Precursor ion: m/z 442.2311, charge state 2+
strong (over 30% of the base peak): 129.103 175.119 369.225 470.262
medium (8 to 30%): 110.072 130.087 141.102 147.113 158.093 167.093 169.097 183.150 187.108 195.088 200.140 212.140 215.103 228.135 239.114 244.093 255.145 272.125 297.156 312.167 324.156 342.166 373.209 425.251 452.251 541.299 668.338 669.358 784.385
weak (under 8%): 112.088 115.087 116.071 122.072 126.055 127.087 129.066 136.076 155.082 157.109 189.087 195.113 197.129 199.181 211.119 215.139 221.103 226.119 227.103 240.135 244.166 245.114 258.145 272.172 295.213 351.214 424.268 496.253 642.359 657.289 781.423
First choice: VDGAAPPEK
Estimated probability: 99%
PTMs: none
Elemental formula: C38H62N10O14
Monoisotopic mass: 882.4447 Da
Cleavages seen: 7 of 8
Protein: All-trans-retinol dehydrogenase [NAD(+)] ADH7 (Adh7, Q64437)
Organism: Mus musculus
Order not shown by the fragments: P7-E8
Peaks accounted for: 147.113 y1 | 373.209 y3 | 470.262 y4 | 541.299 y5 | 669.358 y7 | 784.385 y8 | 215.103 b2 | 272.125 b3 | 129.103 y1-H2O | 130.087 y1-NH3 | 258.145 y2-H2O | 452.251 y4-H2O | 187.108 a2 | 240.135 internal AAP | 244.093 internal DGA | 297.156 internal GAAP | 324.156 internal PPE

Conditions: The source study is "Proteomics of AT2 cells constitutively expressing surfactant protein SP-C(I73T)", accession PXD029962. Source species: Mus musculus. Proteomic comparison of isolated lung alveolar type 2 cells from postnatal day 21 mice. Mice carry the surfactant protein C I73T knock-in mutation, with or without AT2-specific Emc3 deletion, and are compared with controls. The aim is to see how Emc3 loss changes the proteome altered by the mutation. Recorded for this sample: strain: C57BL/6J; material: isolated lung alveolar type 2 cells; genotype: wild type (WT/CreERT). For digestion, trypsin was used. Fragment spectra were generated by HCD and measured on Q Exactive HF.